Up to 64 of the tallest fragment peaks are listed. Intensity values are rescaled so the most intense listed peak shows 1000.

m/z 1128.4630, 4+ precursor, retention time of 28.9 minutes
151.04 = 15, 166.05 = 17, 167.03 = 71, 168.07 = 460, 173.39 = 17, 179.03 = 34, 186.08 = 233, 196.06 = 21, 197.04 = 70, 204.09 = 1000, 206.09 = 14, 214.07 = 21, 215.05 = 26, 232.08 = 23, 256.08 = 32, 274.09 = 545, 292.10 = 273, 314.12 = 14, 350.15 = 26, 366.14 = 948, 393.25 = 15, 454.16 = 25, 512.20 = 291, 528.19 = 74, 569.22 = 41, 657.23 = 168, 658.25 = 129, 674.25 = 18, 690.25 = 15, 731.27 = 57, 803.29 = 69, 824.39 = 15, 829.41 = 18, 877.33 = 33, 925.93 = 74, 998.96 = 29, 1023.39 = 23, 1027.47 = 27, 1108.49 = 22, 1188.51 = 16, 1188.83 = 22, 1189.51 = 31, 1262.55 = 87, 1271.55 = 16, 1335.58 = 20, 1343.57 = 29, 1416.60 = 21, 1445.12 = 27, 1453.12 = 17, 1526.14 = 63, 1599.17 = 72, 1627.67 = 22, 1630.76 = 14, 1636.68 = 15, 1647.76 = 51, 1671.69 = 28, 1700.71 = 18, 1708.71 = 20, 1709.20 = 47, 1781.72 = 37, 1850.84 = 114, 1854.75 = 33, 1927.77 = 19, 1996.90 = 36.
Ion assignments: no assignments
Call: none found
Precursor neutral mass: 4509.823 Da

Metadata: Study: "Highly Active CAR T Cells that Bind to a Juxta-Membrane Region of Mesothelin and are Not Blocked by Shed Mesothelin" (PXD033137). Sample from Homo sapiens. Sample conditions: extract: anti-MSLN affinity-purified shed MSLN, trypsin digest; fraction: fraction 5. Digestion protease: trypsin. Mass spectrometer: Orbitrap Fusion.